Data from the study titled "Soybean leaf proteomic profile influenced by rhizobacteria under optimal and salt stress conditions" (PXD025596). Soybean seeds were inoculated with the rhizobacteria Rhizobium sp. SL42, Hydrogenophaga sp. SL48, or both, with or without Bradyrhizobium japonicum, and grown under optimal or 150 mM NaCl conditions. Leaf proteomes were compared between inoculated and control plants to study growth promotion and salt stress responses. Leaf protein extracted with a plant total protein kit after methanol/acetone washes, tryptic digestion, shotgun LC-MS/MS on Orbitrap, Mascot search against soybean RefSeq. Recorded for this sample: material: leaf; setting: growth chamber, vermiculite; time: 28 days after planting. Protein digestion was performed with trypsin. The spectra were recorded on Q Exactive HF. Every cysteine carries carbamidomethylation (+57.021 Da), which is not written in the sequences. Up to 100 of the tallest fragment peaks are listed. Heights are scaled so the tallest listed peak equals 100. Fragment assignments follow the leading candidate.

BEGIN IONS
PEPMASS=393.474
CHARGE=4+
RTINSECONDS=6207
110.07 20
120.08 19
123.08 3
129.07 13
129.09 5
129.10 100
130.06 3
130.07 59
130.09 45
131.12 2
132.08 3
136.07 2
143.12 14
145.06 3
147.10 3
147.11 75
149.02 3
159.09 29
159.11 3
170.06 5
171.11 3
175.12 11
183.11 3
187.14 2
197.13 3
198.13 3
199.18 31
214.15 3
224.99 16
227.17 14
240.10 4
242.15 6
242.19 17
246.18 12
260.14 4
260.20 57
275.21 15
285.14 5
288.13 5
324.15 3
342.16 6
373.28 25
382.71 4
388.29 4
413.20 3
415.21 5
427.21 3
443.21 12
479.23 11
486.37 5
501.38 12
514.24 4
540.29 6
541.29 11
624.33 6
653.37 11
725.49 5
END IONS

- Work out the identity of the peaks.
  147.11  y1
260.20  y2
373.28  y3
187.14  y3(2+)
486.37  y4
541.29  b5
479.23  b8(2+)
129.10  y1-H2O
130.09  y1-NH3
242.19  y2-H2O
183.11  b2-NH3
120.08  b3-H2O(2+)
624.33  b6-H2O
129.07  AG internal
199.18  LI-CO internal
214.15  QL-CO internal
227.17  LI internal
242.15  QL internal
260.14  TW-CO internal
285.14  FH internal
288.13  TW internal
342.16  GFH internal
413.20  AGFH internal
443.21  GFHT internal
110.07  immonium H
159.09  immonium W

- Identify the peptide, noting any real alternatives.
  KAGFHTWEQLILK (confident, 99%)

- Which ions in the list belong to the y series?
  y1, y2, y3 and y4.